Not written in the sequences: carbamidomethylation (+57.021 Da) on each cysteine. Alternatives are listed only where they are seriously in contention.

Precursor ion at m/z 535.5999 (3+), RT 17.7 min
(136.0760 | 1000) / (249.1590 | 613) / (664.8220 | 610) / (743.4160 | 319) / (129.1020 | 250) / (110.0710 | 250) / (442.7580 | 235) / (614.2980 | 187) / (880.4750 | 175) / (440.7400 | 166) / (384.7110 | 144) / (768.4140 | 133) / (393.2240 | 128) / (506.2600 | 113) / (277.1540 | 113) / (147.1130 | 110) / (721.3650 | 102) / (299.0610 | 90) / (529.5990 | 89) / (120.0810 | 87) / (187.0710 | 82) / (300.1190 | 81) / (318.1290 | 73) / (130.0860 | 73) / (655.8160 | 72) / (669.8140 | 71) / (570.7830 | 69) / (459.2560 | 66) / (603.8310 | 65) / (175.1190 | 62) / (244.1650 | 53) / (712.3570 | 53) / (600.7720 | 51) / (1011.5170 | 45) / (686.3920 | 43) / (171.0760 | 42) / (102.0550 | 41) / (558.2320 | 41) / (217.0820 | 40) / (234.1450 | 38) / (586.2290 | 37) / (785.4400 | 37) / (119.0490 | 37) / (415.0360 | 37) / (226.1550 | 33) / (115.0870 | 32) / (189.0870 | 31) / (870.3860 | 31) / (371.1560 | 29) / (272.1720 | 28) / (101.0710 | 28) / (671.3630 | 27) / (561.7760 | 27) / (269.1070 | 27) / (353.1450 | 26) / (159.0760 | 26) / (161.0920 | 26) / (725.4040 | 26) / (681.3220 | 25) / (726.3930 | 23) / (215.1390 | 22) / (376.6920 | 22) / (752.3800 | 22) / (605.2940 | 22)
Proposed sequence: YLTSEMHGARPGASK
Confidence: 99%
Modified residues: none; Molecular formula: C68H109N21O22S; Error: +0.1 ppm; Explained intensity: 75%; Protein: von Willebrand factor (VWF, P04275); Location: 1780-1794; Measured neutral mass: 1603.778 Da; Stretches of unproven order: A9-R10, P11-A13
Annotation: {"102.0550": "E immonium", "110.0710": "H immonium", "129.1020": "y1-H2O", "130.0860": "y1-NH3", "136.0760": "Y immonium", "147.1130": "y1", "159.0760": "int AS", "161.0920": "int TS-CO", "171.0760": "int TS-H2O", "189.0870": "int TS", "215.1390": "int LT", "217.0820": "int SE", "234.1450": "y2", "249.1590": "a2", "269.1070": "int MH", "277.1540": "b2", "300.1190": "int TSE-H2O", "318.1290": "int TSE", "440.7400": "y9 2+", "459.2560": "y5", "506.2600": "y10 2+", "529.5990": "prec-H2O 3+", "561.7760": "y11-H2O 2+", "570.7830": "y11 2+", "605.2940": "y12-H2O 2+", "614.2980": "y12 2+", "655.8160": "y13-H2O 2+", "664.8220": "y13 2+", "686.3920": "y7", "712.3570": "y14-H2O 2+", "721.3650": "y14 2+", "725.4040": "y8-H2O", "726.3930": "y8-NH3", "743.4160": "y8", "880.4750": "y9", "1011.5170": "y10"}

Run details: Species listed for the study: Homo sapiens and Mycobacterium tuberculosis H37Rv. Experimental condition: material: exhaled breath condensate; extract: total protein, trypsin digest. enzyme=trypsin. Acquisition was done on Q Exactive HF-X.